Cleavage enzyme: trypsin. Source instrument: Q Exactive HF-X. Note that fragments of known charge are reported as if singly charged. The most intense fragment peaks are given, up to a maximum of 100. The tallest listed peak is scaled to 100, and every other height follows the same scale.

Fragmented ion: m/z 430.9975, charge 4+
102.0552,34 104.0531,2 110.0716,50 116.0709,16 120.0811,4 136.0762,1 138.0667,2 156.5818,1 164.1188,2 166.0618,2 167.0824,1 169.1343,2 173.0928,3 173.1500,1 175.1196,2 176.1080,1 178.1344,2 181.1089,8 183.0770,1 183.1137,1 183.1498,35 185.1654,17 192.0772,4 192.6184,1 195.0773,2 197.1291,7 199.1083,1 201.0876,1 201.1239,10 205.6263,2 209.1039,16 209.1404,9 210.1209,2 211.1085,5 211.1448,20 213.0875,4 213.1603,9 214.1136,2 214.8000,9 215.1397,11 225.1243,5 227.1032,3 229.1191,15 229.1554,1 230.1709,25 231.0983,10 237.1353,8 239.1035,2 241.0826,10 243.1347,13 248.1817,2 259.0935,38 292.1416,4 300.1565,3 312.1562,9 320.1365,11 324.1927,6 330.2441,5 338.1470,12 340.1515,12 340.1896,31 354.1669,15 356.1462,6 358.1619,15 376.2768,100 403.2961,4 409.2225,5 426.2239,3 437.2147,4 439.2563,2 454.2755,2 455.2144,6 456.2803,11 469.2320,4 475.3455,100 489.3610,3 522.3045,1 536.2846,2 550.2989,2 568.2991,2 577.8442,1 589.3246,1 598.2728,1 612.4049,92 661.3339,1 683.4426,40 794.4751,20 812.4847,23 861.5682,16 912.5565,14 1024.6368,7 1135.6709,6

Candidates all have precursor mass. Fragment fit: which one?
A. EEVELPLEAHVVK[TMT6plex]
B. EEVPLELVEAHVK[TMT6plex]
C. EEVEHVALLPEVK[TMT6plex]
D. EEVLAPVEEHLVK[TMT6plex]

The peptide is EEVPLELVEAHVK[TMT6plex] (B).

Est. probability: 0.99
Fragment ions: a(1) = 102.0552; imm. H = 110.0716; internal VP-CO = 169.1343; internal EA-CO = 173.0928; internal AH-CO = 181.1089; internal EA-H2O = 183.0770; internal PL-CO = 183.1498; internal LV-CO = 185.1654; internal VP = 197.1291; internal EA = 201.0876; internal EV-CO = 201.1239; internal AH = 209.1039; internal HV-CO = 209.1404; internal EV-H2O = 211.1085; internal PL = 211.1448; internal LV = 213.1603; internal LE-CO = 215.1397; internal LE-H2O = 225.1243; internal EV = 229.1191; intact tag = 230.1709; a(2) = 231.0983; internal HV = 237.1353; b(2)-H2O = 241.0826; internal LE = 243.1347; b(2) = 259.0935; internal VEA = 300.1565; internal EAH-H2O = 320.1365; internal EAH = 338.1470; b(3)-H2O = 340.1515; internal PLE = 340.1896; b(3) = 358.1619; y(1) = 376.2768; internal VEAH = 437.2147; internal EVPL = 439.2563; b(4) = 455.2144; y(6)++ = 456.2803; y(2) = 475.3455; b(5) = 568.2991; y(3) = 612.4049; y(4) = 683.4426; y(5)-H2O = 794.4751; y(5) = 812.4847; y(7) = 1024.6368; y(8)-H2O = 1135.6709